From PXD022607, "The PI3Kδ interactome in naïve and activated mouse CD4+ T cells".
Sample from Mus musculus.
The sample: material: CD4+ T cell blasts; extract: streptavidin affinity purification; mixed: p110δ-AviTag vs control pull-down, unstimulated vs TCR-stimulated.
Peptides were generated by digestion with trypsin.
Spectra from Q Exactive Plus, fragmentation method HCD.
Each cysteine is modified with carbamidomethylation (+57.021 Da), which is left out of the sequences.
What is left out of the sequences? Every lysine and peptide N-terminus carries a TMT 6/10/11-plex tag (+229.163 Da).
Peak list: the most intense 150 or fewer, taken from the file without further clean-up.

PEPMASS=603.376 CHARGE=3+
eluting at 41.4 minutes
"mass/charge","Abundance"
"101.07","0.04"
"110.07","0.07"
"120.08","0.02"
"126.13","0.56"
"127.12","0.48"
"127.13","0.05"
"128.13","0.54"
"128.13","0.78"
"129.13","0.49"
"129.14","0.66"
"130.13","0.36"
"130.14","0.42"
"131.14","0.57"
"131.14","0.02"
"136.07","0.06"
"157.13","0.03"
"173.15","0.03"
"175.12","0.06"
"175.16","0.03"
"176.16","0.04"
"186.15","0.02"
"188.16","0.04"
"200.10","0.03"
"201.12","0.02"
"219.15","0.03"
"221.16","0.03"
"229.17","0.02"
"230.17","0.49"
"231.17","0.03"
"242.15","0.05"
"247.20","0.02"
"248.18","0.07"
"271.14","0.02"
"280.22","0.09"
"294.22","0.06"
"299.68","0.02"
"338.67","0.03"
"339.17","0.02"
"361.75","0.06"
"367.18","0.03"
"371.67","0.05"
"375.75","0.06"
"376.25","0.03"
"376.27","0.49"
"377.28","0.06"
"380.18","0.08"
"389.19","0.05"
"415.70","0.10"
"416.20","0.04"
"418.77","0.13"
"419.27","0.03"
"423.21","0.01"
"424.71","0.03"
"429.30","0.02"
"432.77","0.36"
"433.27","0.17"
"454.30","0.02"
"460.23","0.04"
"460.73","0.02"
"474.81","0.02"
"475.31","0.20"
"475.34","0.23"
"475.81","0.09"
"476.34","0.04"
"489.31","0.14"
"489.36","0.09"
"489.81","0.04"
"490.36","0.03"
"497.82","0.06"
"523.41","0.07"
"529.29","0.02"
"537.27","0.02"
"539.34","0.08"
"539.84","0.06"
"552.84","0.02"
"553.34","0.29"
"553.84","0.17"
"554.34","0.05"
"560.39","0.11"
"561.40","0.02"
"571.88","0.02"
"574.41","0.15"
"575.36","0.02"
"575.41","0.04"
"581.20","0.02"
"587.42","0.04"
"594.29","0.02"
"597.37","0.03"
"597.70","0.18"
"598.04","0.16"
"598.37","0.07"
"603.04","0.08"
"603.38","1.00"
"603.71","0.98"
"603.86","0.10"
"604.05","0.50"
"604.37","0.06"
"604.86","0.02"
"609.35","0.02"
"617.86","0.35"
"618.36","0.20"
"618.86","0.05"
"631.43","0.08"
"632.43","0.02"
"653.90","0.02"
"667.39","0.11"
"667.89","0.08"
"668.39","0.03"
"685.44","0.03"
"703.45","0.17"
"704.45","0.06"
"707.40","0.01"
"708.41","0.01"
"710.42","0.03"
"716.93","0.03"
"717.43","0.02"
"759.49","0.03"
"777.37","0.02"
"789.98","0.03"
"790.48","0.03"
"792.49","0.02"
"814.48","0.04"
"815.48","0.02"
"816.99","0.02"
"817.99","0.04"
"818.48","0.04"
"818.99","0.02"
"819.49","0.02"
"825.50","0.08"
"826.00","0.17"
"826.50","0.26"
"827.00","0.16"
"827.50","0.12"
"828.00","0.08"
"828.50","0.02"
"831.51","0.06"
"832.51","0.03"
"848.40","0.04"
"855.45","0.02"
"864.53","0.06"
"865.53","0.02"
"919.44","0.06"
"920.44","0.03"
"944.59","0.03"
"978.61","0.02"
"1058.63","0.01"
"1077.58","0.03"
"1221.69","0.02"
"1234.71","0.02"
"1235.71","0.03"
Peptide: KYNLQEVVK
Confidence: secure, 99%
Formula: C75[13C]12H145N16[15N]3O21
Calculated mass: 1807.1176 Da
Explained intensity: 75%
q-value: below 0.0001
Protein match: THUMP domain-containing protein 1 (Thumpd1, Q99J36)
Protein's organism: Mus musculus
Neutral mass: 1807.106 Da
Fragment ions: 101.07: imm Q | 126.13: reporter ion | 127.12: reporter ion | 127.13: reporter ion | 128.13: reporter ion | 128.13: reporter ion | 129.13: reporter ion | 129.14: reporter ion | 130.13: reporter ion | 130.14: reporter ion | 131.14: reporter ion | 131.14: reporter ion | 136.07: imm Y | 230.17: whole tag | 231.17: whole tag 13C | 242.15: internal LQ | 294.22: b1 2+ | 375.75: b2 2+ | 376.25: b2 2+ 13C | 376.27: y1 | 377.28: y1 13C | 432.77: b3 2+ | 433.27: b3 2+ 13C | 475.34: y2 | 476.34: y2 13C | 489.31: b4 2+ | 489.81: b4 2+ 13C | 553.34: b5 2+ | 553.84: b5 2+ 13C | 554.34: b5 2+ 13C2 | 574.41: y3 | 575.41: y3 13C | 587.42: b1 | 597.37: precursor-H2O 3+ | 597.70: precursor-NH3 3+ | 598.04: precursor-NH3 3+ 13C | 598.37: precursor-NH3 3+ 13C2 | 603.38: precursor 3+ | 603.71: precursor 3+ 13C | 604.05: precursor 3+ 13C2 | 609.35: b6-NH3 2+ | 617.86: b6 2+ | 618.36: b6 2+ 13C | 618.86: b6 2+ 13C2 | 667.39: b7 2+ | 667.89: b7 2+ 13C | 668.39: b7 2+ 13C2 | 685.44: y4-H2O | 703.45: y4 | 704.45: y4 13C | 708.41: b8-NH3 2+ | 716.93: b8 2+ | 717.43: b8 2+ 13C | 814.48: y5-NH3 | 815.48: y5-NH3 13C | 831.51: y5 | 832.51: y5 13C | 864.53: b3 | 865.53: b3 13C | 944.59: y6 | 1058.63: y7 | 1221.69: y8 | 1234.71: b6 | 1235.71: b6 13C